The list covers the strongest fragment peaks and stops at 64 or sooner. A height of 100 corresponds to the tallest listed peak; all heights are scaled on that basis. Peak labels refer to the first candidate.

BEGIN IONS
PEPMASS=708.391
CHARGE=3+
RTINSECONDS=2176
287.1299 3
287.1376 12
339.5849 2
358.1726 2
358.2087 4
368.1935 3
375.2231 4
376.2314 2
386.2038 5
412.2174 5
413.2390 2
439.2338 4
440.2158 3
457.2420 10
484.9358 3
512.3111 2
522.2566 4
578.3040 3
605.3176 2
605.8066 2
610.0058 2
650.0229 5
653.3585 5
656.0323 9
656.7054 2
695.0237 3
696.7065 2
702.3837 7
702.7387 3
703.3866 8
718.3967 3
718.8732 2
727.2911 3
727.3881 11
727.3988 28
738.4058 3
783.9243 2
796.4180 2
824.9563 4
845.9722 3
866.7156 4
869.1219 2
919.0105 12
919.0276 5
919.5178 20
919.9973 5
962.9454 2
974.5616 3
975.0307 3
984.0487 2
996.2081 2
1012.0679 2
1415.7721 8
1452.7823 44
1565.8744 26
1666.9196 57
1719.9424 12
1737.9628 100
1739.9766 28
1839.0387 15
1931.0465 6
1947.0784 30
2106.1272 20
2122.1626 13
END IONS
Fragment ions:
- 375.2231: y3
- 578.3040: y10++
- 1452.7823: y13
- 1565.8744: y14
- 1666.9196: y15
- 1737.9628: y16
- 919.0105: y17++
- 287.1376: b3
- 386.2038: b4
- 457.2420: b5
- 824.9563: y15-H2O++
- 1719.9424: y16-H2O
- 1947.0784: y18-H2O
- 368.1935: b4-H2O
- 439.2338: b5-H2O
- 440.2158: b5-NH3
- 653.3585: b7-H2O
- 358.2087: a4
- 702.3837: precursor-H2O+++
- 919.5178: y17++ M+1
Suggested sequence: TGQVATIPISDQGRNPIEVK, very likely
PTMs: none | Formula: C91H155N27O31 | Calculated monoisotopic mass: 2122.1382 Da | Cleavages seen: 7 of 19 | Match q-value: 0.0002 | Source protein: Streptolysin O (D1632_04100, A0A3M7LEK3) | Organism: Chryseobacterium nematophagum | Precursor neutral mass: 2122.151 Da

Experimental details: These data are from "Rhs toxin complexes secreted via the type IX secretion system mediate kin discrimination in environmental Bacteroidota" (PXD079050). The specimen is from Chryseobacterium nematophagum. Sample details: material: culture supernatant (secreted proteins); genotype: wild type; time: overnight culture; extract: TCA precipitation. The digestion used trypsin. The mass spectrometer was timsTOF HT.